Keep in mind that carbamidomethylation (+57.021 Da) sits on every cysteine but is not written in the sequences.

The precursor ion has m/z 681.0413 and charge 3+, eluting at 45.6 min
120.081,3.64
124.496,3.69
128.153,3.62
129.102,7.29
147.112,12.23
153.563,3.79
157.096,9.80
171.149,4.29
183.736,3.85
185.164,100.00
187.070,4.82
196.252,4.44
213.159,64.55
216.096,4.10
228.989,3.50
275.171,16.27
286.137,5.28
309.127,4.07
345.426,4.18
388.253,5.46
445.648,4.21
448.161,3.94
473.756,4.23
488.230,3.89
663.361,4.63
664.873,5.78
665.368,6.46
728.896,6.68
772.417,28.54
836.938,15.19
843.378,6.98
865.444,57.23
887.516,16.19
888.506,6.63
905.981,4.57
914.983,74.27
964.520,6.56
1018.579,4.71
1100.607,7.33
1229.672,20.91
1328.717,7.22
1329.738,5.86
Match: LVVGESQVENVKEELIGAK
Certainty: almost certain
Elemental formula: C89H153N23O31
Monoisotopic mass: 2040.1103 Da
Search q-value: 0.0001
Order not fixed by the main ion series: E9-V11, K12-L15, G17-A18
Assignments: 147.112 y1, 275.171 y3, 388.253 y4, 887.516 y8, 1229.672 y11, 664.873 y12 2+, 728.896 y13 2+, 772.417 y14 2+, 836.938 y15 2+, 865.444 y16 2+, 914.983 y17 2+, 964.520 y18 2+, 213.159 b2, 129.102 y1-H2O, 905.981 y17-H2O 2+, 185.164 a2, 157.096 internal VG, 187.070 internal GE, 216.096 internal SQ, 286.137 internal VGE, 665.368 y12 2+ isotope

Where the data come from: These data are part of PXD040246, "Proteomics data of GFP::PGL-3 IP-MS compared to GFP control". Biological source: Caenorhabditis elegans. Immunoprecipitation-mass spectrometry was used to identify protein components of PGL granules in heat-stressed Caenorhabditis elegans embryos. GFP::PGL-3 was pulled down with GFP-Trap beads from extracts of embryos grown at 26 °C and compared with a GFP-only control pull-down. Sample conditions: material: embryos; treatment: heat stress (26 °C); extract: GFP-Trap immunoprecipitation. The proteins were cleaved with trypsin. For these measurements the instrument was Orbitrap Exploris 480 and fragmentation was done by HCD.